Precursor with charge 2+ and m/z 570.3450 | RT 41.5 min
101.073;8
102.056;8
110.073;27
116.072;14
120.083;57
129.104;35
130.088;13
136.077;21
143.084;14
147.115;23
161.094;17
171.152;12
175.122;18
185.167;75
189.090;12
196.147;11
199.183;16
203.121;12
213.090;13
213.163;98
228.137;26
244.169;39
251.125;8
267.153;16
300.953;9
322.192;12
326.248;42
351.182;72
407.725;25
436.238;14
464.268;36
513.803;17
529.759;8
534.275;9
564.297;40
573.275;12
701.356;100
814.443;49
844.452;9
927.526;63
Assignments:
ion	m/z
y5+	701.356
b2+	213.163
a2+	185.167
y5++	351.182
y7+	927.526
imm(F)	120.083
y6+	814.443
b3+	326.248
y4+	564.297
y7++	464.268
imm(H)	110.073
y6++	407.725
y1+	175.122
y8++	513.803
y3+	436.238
y2+	322.192
imm(Q)	101.073
Plausible peptides:
* LVLIHQNFR (99%)
Elemental formula: C53H86N16O12
Share of listed intensity explained: 68%
Cleavages seen: 8 of 8
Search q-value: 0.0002
Source protein: Ribosomal RNA small subunit methyltransferase H (rsmH, A0A9Q3SYA9)
Residues: 75-83
Observed mass: 1138.675 Da
Residues the ladder does not order: none

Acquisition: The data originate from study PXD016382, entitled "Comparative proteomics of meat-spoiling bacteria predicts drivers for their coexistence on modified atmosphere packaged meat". Sample details: material: bacterial cells; medium: meat simulation medium; time: exponential growth phase. The enzyme used for digestion was trypsin. Precursors were fragmented using HCD; instrument: Q Exactive HF-X.